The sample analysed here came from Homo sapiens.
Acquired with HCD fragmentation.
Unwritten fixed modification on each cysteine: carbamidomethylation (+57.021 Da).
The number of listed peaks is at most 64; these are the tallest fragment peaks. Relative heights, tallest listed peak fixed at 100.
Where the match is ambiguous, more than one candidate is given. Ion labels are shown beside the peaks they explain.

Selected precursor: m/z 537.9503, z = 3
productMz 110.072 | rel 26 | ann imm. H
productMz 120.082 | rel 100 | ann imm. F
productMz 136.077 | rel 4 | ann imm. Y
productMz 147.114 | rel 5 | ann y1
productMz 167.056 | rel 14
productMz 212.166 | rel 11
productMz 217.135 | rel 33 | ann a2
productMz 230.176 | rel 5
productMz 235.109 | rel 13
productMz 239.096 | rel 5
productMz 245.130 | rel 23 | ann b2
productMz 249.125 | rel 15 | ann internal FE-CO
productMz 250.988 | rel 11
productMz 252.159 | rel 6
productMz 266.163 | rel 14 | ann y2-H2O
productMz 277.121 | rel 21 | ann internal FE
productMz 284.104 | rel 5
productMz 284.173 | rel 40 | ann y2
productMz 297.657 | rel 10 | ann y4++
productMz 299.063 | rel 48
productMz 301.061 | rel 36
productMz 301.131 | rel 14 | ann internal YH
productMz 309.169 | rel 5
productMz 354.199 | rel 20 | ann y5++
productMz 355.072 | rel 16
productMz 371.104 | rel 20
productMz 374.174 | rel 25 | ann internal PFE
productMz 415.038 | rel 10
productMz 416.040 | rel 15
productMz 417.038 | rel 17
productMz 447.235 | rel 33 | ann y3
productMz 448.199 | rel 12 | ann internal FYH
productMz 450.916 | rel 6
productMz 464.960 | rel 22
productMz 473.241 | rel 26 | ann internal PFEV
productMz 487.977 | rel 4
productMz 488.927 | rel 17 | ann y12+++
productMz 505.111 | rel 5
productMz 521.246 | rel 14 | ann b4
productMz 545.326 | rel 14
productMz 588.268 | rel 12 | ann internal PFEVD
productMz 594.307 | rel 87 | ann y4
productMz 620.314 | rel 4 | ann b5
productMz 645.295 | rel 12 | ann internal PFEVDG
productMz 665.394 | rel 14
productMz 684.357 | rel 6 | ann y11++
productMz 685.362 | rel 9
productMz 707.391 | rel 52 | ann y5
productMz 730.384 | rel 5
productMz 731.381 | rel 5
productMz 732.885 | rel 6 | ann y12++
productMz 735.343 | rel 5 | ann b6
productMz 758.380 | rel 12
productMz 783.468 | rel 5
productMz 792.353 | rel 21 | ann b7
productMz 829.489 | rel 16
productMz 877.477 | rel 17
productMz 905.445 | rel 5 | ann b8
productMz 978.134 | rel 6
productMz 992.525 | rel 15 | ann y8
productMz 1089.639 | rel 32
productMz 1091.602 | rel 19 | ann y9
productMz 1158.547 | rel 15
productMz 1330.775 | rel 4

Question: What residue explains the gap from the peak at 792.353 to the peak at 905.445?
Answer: The observed gap, 113.092, agrees with the residue mass of leucine or isoleucine (L/I), 113.084.

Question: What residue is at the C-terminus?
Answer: Lysine, written K.

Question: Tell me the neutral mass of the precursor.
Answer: Result 1610.829 Da; calc: (m/z − 1.00728) × 3.

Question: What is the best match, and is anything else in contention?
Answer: {"FPFEVDGLLFYHK": "very strong, 99%"}